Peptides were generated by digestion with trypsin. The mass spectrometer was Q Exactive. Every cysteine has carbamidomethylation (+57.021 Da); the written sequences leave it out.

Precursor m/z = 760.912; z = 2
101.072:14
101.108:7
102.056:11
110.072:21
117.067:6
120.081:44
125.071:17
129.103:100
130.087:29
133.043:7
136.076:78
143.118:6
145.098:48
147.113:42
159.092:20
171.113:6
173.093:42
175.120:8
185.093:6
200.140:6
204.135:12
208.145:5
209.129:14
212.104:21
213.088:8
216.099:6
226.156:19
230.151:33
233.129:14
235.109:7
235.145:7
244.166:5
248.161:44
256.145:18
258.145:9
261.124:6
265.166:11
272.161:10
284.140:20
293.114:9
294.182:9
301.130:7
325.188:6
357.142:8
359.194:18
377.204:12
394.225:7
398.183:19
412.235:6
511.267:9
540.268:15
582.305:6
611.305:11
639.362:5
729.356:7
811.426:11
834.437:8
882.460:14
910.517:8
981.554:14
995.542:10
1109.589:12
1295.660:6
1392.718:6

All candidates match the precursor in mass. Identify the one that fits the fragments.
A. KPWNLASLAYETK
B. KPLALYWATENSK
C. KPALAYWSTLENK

A fits best. The matched b and y ions number 16 for A, 4 for B and 4 for C.

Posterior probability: 99%
Labelled peaks:
mz,ion
129.103,y1-H2O
136.076,immonium Y
248.161,y2
147.113,y1
230.151,y2-H2O
130.087,y1-NH3
284.140,internal-PW
159.092,immonium W
226.156,b2
398.183,internal-PWN
256.145,internal-PW-CO
359.194,y3-H2O
540.268,y4
209.129,b2-NH3
882.460,y8
981.554,b9
377.204,y3
1109.589,y10
811.426,y7
611.305,y5
102.056,immonium E
995.542,y9
272.161,internal-LAS
511.267,internal-PWNL
293.114,internal-YE
910.517,b8
235.109,internal-AY
301.130,internal-WN
101.108,a1
394.225,b3-H2O
582.305,internal-PWNLA
1295.660,y11
412.235,b3
1392.718,y12
208.145,b2-H2O
639.362,b5